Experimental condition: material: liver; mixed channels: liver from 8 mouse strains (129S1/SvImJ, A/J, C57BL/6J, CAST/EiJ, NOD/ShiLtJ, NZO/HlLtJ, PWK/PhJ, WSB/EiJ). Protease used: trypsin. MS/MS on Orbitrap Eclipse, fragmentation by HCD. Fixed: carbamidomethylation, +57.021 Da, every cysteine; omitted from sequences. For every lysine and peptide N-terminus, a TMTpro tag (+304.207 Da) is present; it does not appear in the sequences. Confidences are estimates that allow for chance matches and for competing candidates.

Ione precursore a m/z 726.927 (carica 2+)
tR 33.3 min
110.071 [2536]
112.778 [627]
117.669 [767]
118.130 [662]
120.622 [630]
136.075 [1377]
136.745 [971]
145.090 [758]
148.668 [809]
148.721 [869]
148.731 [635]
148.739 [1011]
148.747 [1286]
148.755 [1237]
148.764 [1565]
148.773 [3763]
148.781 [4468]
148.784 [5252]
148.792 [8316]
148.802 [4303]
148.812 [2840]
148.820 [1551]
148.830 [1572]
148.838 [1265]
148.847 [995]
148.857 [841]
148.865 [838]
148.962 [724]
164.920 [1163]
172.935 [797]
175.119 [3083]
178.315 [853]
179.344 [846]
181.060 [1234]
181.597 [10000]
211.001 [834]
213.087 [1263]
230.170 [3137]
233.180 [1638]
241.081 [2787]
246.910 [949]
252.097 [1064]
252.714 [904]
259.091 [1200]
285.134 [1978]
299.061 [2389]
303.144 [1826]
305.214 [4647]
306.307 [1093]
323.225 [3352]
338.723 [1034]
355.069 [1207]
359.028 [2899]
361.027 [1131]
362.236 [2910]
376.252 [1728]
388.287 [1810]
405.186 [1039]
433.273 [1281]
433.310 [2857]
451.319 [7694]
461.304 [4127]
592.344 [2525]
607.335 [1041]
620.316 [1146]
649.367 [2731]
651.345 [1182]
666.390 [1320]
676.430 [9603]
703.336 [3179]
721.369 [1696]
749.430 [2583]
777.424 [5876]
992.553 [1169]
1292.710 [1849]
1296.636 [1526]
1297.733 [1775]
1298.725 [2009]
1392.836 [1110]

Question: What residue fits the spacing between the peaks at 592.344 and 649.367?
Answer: That is a gap of 57.023, so it matches glycine (G) (residue mass 57.021).

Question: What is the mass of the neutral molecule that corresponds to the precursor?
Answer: It comes to 1451.839 Da, via (m/z − 1.00728) × 2.

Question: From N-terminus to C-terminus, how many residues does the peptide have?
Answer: It contains 8 residues.

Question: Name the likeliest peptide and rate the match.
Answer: GVMGQPQK
Match confidence: very strong, 99%

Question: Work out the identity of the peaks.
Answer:
* 451.32 = y1
* 676.43 = y3
* 992.55 = y6
* 362.24 = b1
* 461.30 = b2
* 592.34 = b3
* 649.37 = b4
* 777.42 = b5
* 433.31 = a2
* 749.43 = a5
* 305.21 = tag ion

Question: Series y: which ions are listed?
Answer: y1, y3 and y6.

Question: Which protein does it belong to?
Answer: Apolipoprotein A-V (Apoa5, Q8C7G5), residues 36 to 43.